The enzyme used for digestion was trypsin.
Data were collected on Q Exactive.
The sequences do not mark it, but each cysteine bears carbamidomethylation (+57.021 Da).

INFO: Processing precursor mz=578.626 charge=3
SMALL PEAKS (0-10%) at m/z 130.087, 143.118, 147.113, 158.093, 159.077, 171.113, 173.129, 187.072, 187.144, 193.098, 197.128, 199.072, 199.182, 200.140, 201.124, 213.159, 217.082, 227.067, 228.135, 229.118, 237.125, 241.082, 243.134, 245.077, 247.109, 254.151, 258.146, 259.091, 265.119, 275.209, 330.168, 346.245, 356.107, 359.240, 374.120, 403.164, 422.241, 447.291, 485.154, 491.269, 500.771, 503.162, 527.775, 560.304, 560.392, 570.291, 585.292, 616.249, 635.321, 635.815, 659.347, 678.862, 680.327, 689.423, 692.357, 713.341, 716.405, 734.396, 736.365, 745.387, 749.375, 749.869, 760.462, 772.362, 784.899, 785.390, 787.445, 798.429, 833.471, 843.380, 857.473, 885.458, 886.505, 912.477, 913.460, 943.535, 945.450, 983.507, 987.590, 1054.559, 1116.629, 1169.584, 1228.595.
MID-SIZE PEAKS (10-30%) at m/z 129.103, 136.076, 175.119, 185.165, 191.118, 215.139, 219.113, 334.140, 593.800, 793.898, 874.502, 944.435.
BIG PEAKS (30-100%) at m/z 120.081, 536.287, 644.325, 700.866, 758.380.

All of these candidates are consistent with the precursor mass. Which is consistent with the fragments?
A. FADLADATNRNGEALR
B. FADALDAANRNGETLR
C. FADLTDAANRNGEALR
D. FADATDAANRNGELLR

Candidate C.

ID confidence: 99%
Interpreted peaks:
175.119 → y1
359.240 → y3
659.347 → y6
500.771 → y9^2+
536.287 → y10^2+
593.800 → y11^2+
644.325 → y12^2+
700.866 → y13^2+
758.380 → y14^2+
793.898 → y15^2+
219.113 → b2
334.140 → b3
158.093 → y1-17
798.429 → y7-17
983.507 → y9-17
527.775 → y10-17^2+
585.292 → y11-17^2+
635.321 → y12-18^2+
635.815 → y12-17^2+
692.357 → y13-17^2+
749.375 → y14-18^2+
749.869 → y14-17^2+
784.899 → y15-18^2+
785.390 → y15-17^2+
191.118 → a2
159.077 → int AD-28
187.072 → int AD
187.144 → int LT-28
197.128 → int LT-18
199.072 → int TD-18
201.124 → int DL-28
215.139 → int LT
217.082 → int TD
229.118 → int DL
330.168 → int DLT
120.081 → Imm-F